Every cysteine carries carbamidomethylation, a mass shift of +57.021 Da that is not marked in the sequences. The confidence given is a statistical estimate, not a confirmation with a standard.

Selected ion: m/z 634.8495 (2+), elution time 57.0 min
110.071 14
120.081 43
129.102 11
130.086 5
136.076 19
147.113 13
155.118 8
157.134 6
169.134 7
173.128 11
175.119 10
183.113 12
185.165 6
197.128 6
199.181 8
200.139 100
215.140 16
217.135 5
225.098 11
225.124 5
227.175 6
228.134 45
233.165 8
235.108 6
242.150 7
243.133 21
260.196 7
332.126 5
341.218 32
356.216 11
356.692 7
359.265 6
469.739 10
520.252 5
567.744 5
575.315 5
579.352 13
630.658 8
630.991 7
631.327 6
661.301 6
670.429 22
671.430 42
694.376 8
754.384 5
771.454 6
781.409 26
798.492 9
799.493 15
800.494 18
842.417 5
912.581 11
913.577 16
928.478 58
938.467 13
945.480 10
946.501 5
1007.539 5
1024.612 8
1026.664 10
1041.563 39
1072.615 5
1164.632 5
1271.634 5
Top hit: NLLFSDGYVLK
Posterior probability: 99%
Modified residues: none; Theoretical neutral mass: 1267.6812 Da; Precursor mass error: +2.5 ppm; Cleavages seen: 8 of 10; Order taken from the database: N1-L2, G7-Y8
Peak annotations: 120.081 imm(F); 129.102 y1-H2O; 130.086 y1-NH3; 136.076 imm(Y); 147.113 y1; 199.181 internal-LL-CO; 200.139 a2; 227.175 internal-LL; 228.134 b2; 235.108 internal-FS; 260.196 y2; 341.218 b3; 359.265 y3; 575.315 b5; 579.352 y5; 694.376 y6; 781.409 y7; 928.478 y8; 1041.563 y9

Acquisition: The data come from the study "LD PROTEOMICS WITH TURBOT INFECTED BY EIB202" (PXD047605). Derived from Scophthalmus maximus. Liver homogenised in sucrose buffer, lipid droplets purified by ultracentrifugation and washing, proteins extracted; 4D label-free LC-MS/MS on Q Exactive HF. The sample: material: liver lipid droplets; time: 48 hours post-injection; treatment: PBS injection (control). Protease for the digest: trypsin. Fragmentation: HCD; instrument: Q Exactive HF.